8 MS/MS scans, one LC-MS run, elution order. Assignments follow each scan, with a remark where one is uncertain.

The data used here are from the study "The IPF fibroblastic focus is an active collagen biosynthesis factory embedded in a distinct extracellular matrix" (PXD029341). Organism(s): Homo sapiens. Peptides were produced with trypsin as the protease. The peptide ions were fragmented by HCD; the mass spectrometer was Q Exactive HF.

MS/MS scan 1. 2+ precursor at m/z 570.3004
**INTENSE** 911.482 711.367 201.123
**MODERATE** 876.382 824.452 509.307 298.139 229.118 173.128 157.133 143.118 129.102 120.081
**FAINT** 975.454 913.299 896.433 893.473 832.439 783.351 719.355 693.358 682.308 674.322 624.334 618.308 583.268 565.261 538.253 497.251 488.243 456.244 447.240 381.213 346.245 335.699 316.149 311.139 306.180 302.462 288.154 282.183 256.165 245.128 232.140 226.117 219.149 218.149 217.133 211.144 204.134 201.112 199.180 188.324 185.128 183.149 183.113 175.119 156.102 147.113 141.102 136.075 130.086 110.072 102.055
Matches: {"DISLSDYK(me)GK": "85%", "something else": "15%"}
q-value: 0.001; Order taken from the database: D1-I2
Peak assignments: 129.102: y1-H2O, 130.086: y1-NH3, 136.075: Y immonium, 147.113: y1, 201.123: a2, 204.134: y2, 229.118: b2, 288.154: a3, 298.139: b3-H2O, 306.180: int. YK(me), 316.149: b3, 346.245: y3, 447.240: y8-H2O++, 456.244: y8++, 488.243: b9-H2O++, 497.251: b9++, 509.307: y4, 624.334: y5, 693.358: y6-H2O, 711.367: y6, 824.452: y7, 893.473: y8-H2O, 911.482: y8

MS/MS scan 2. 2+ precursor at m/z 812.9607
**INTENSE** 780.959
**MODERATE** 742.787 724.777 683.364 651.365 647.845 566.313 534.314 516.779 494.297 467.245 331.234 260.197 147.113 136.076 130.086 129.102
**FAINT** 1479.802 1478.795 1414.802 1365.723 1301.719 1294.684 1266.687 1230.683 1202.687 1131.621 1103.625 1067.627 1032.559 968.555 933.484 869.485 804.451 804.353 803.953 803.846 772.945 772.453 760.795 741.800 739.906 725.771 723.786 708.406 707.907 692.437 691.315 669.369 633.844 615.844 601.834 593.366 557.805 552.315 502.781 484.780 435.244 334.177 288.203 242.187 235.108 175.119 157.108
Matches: {"RK(me)TVTAM(ox)DVVYALK": "25%", "RKTVTAM(ox)D(me)VVYALK": "15%", "something else": "60%"}
Peak assignments for the leading candidate: 129.102: y1-H2O, 130.086: y1-NH3, 136.076: Y immonium, 147.113: y1, 235.108: int. YA, 242.187: y2-H2O, 260.197: y2, 331.234: y3, 334.177: int. VYA, 467.245: b8++, 494.297: y4, 516.779: b9++, 557.805: b10-NH3++, 566.313: b10++, 593.366: y5, 647.845: b11++, 683.364: b12++, 692.437: y6, 739.906: b13++, 780.959: parent-CH4SO++, 803.953: parent-H2O++, 804.451: parent-NH3++, 869.485: b8-CH4SO, 933.484: b8, 968.555: b9-CH4SO, 1032.559: b9, 1067.627: b10-CH4SO, 1103.625: a10, 1131.621: b10, 1230.683: b11-CH4SO, 1266.687: a11, 1294.684: b11, 1301.719: b12-CH4SO, 1365.723: b12, 1414.802: b13-CH4SO, 1478.795: b13, 1479.802: b13 M+1

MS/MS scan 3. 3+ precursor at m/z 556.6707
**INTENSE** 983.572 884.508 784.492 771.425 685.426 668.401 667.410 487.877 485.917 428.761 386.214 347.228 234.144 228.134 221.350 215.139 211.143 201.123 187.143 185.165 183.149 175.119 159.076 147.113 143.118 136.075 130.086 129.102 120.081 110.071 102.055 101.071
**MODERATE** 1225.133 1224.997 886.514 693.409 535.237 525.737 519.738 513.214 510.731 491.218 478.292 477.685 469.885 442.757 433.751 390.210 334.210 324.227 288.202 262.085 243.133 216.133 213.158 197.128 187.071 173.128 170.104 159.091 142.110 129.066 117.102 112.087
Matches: {"K(me)KELEEIVQPIISK": "80%", "KK(me)ELEEIVQPIISK": "5%", "something else": "15%"}
Peak assignments for the leading candidate: 101.071: Q immonium, 102.055: E immonium, 129.102: y1-H2O, 130.086: y1-NH3, 147.113: y1, 216.133: y2-H2O, 234.144: y2, 324.227: int. PII, 334.210: y6-H2O++, 347.228: y3, 386.214: b6++, 433.751: b7-H2O++, 442.757: b7++, 667.410: y6-H2O, 668.401: y6-NH3, 685.426: y6, 771.425: b6, 784.492: y7, 884.508: b7, 983.572: b8

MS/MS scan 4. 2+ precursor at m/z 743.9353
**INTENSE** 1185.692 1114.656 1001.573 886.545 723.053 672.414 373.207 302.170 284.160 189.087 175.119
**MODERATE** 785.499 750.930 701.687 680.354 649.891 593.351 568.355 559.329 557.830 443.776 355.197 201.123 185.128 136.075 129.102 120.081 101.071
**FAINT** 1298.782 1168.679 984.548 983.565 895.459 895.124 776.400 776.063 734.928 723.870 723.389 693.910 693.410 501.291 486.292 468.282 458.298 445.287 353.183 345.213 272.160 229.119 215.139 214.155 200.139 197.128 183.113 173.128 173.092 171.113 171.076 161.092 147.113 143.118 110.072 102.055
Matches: {"TSIAIDTIINQK(me)R": "90%"}
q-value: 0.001; Order taken from the database: Q11-K12
Peak assignments: 101.071: Q immonium, 161.092: a2, 171.076: b2-H2O, 173.128: int. SI-CO, 175.119: y1, 183.113: int. SI-H2O, 185.128: int. IA, 189.087: b2, 197.128: int. TI-H2O, 201.123: int. SI, 215.139: int. TI, 229.119: int. ID, 272.160: int. SIA, 284.160: b3-H2O, 302.170: b3, 345.213: a4, 355.197: b4-H2O, 373.207: b4, 443.776: y7++, 445.287: y3, 458.298: a5, 468.282: b5-H2O, 486.292: b5, 501.291: y8++, 557.830: y9++, 559.329: y4, 593.351: y10++, 649.891: y11++, 672.414: y5, 693.410: y12++, 693.910: y12++ M+1, 734.928: parent-H2O++, 785.499: y6, 886.545: y7, 983.565: y8-H2O, 984.548: y8-NH3, 1001.573: y8, 1114.656: y9, 1185.692: y10, 1298.782: y11

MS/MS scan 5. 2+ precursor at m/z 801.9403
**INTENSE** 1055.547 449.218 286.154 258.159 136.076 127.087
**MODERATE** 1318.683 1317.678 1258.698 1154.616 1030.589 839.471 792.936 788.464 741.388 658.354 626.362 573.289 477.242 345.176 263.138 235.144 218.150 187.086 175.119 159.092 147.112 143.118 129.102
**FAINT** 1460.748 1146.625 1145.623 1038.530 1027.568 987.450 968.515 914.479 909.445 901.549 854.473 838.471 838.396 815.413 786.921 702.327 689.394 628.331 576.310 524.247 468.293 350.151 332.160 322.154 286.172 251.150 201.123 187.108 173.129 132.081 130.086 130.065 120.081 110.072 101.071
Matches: {"K(me)SDIDEIVLVGGSTR": "80%", "KSD(me)IDEIVLVGGSTR": "10%"}
Peak assignments for the leading candidate: 175.119: y1, 258.159: y2-H2O, 345.176: b3, 477.242: y5, 573.289: b5, 576.310: y6, 689.394: y7, 702.327: b6, 788.464: y8, 792.936: parent-H2O++, 815.413: b7, 901.549: y9, 914.479: b8, 1027.568: b9, 1030.589: y10, 1145.623: y11, 1146.625: y11 M+1, 1258.698: y12, 1460.748: y14

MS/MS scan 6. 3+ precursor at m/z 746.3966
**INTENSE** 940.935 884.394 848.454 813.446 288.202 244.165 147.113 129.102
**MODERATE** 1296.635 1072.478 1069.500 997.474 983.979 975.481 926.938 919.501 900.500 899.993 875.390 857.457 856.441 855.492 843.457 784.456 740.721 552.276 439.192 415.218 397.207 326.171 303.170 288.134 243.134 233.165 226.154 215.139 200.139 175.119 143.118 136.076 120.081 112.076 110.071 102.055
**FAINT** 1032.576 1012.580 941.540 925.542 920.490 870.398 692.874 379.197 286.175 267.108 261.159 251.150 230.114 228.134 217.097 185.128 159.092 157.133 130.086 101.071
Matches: {"ATEHLSTLSEK(fo)AKPALEDLR": "40%", "something else": "60%"}
Peak assignments: 102.055: E immonium, 110.071: H immonium, 175.119: y1, 288.202: y2, 439.192: b4, 552.276: b5, 692.874: y12++, 740.721: parent-NH3+++, 813.446: y7, 843.457: y15++, 899.993: y16++, 900.500: y16++ M+1, 941.540: y8, 975.481: b18++, 1012.580: y9, 1296.635: b12

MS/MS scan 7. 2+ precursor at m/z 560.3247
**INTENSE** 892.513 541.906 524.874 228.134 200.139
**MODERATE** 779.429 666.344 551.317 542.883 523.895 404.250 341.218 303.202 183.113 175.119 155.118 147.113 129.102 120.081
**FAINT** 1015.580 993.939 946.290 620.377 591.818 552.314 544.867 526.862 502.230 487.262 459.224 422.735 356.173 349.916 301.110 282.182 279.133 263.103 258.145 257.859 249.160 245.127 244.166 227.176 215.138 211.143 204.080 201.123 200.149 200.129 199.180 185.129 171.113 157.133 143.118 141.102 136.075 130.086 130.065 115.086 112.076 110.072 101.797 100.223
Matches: {"NILIDFTK(fo)K": "90%"}
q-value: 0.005; Order taken from the database: N1-I2
Peak assignments: 120.081: F immonium, 129.102: y1-H2O, 130.086: y1-NH3, 147.113: y1, 199.180: int. IL-CO, 200.139: a2, 227.176: int. IL, 228.134: b2, 258.145: int. TK(fo), 263.103: int. DF, 303.202: y2, 341.218: b3, 404.250: y3, 551.317: y4, 666.344: y5, 779.429: y6, 892.513: y7

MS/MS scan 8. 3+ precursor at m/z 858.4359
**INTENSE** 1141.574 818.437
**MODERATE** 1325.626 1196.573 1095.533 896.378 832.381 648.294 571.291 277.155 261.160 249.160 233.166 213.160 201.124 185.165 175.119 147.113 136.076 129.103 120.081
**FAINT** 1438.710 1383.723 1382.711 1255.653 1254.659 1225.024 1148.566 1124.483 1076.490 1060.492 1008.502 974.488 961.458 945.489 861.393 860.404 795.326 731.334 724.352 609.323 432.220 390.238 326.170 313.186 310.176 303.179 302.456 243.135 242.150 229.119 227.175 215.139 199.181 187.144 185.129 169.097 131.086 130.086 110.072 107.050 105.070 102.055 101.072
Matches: {"LVDSSM(ox)DIQAIQLPALQYQHER selected as M+2": "90%"}
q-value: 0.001; Order taken from the database: L1-V2, D3-A10, P14-L16, Q17-E21
Peak assignments: 101.072: Q immonium, 102.055: E immonium, 110.072: H immonium, 136.076: Y immonium, 175.119: y1, 185.165: a2, 213.160: b2, 310.176: b3-H2O, 313.186: int. IQA, 571.291: y9++, 860.404: y6, 1076.490: b10, 1141.574: y9, 1254.659: y10, 1255.653: y10 M+1, 1382.711: y11, 1383.723: y11 M+1